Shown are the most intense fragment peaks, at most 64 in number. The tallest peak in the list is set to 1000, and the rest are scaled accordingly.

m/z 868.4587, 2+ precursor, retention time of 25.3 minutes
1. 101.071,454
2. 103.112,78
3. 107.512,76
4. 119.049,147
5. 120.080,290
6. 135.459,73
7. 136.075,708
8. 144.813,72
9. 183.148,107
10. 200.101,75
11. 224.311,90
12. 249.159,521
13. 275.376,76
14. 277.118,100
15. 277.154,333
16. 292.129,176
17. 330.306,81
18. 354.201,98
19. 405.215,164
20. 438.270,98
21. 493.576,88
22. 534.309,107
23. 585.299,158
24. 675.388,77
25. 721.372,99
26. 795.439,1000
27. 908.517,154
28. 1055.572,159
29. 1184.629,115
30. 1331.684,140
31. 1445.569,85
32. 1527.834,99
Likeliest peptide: IYQFEFLPIGFFSK - firm
Modified residues: none; Molecular formula: C89H122N16O20; Theoretical neutral mass: 1734.9021 Da; Precursor mass error: +0.4 ppm; Intensity explained: 75%; Cleavages seen: 7 of 13; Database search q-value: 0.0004; Taxon: Dictyostelium discoideum; Precursor neutral mass: 1734.903 Da
Annotation: y5 (585.30), y7 +PI (795.44), y8 +L (908.52), y9 +F (1055.57), y10 +E (1184.63), y11 +F (1331.68), b2 +IY (277.15), b3 +Q (405.22), y12-H2O(2+) (721.37), a2 (249.16), int. FE (277.12), int. YQ (292.13), Q immonium (101.07), F immonium (120.08), Y immonium (136.08)

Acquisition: Organisms in this study: Dictyostelium discoideum and Salmonella enterica subsp. enterica serovar Typhimurium str. 14028S. Experimental condition: fraction: gel slice 3. Protein cleavage by trypsin. Acquired on Q Exactive with HCD.